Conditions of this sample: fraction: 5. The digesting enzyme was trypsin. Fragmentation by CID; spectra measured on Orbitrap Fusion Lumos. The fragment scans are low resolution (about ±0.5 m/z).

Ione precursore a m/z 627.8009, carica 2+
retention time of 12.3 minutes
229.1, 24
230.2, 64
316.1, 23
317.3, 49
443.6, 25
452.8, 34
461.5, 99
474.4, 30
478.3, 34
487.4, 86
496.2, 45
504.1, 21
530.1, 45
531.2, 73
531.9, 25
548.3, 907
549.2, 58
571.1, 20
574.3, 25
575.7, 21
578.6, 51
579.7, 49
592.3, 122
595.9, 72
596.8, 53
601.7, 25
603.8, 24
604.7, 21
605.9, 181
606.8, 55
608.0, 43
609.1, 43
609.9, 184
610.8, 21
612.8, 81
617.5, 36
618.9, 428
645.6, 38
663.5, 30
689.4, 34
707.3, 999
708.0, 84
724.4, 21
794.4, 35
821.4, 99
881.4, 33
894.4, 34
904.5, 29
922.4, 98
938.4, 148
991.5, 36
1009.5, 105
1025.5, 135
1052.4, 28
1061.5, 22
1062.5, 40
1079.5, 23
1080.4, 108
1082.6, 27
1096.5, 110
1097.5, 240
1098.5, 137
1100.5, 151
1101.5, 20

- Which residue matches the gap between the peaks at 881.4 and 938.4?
  With a residue mass of 57.0, glycine (G) matches the gap of 57.0.

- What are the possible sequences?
  [+229.1629]-SGSMDNTSAR
Conf.: 99%

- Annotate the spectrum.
  548.3 -> y5, 663.5 -> y6, 794.4 -> y7, 881.4 -> y8, 938.4 -> y9, 317.3 -> b1, 592.3 -> b4, 707.3 -> b5, 821.4 -> b6, 922.4 -> b7, 1009.5 -> b8, 1080.4 -> b9, 229.1 -> y2-17, 316.1 -> y3-17, 531.2 -> y5-17, 574.3 -> b4-18, 689.4 -> b5-18, 904.5 -> b7-18, 991.5 -> b8-18, 1062.5 -> b9-18, 894.4 -> a7, 618.9 -> p-18^2, 549.2 -> y5+i